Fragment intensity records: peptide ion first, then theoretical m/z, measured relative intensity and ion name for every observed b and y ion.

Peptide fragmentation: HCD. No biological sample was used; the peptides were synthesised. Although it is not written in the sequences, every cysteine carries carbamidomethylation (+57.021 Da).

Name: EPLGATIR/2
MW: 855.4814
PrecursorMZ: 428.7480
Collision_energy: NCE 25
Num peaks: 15
175.119 8 y1
227.103 1 b2
230.648 1 y4++
259.158 1 y5++
288.203 8 y2
315.700 21 y6++
340.187 1 b3
364.227 11 y7++
389.251 49 y3
397.208 1 b4
460.288 26 y4
468.245 1 b5
517.309 100 y5
630.393 41 y6
727.446 1 y7

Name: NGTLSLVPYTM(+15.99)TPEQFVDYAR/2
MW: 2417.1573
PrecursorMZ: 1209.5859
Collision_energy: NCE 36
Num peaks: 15
172.072 10 b2
175.119 18 y1
246.156 8 y2
273.119 34 b3
386.203 7 b4
409.219 100 y3
473.235 10 b5
524.246 16 y4
623.315 7 y5
770.383 7 y6
867.396 7 y14++
898.442 20 y7
1124.537 71 y9
1225.585 10 y10
1733.784 22 y14

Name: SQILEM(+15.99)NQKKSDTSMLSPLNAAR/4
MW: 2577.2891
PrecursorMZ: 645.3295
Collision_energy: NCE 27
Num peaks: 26
175.119 2 y1
216.098 39 b2
317.193 2 y3
321.190 24 y6++
329.182 13 b3
364.706 5 y7++
431.236 10 y4
442.266 3 b4
544.320 5 y5
571.309 3 b5
579.943 3 b15+++
617.638 2 b16+++
641.373 100 y6
646.648 11 b17+++
670.003 2 y18+++
713.017 2 y19+++
728.405 11 y7
750.712 9 y20+++
778.387 3 b21+++
788.407 20 y21+++
832.387 1 b7
841.489 5 y8
869.411 11 b15++
925.953 5 b16++
969.469 3 b17++
1074.537 1 b19++

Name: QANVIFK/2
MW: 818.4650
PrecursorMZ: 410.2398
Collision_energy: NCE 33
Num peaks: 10
147.113 63 y1
200.103 5 b2
294.181 100 y2
314.146 2 b3
407.265 42 y3
413.214 4 b4
506.334 12 y4
620.377 13 y5
673.367 2 b6
691.414 9 y6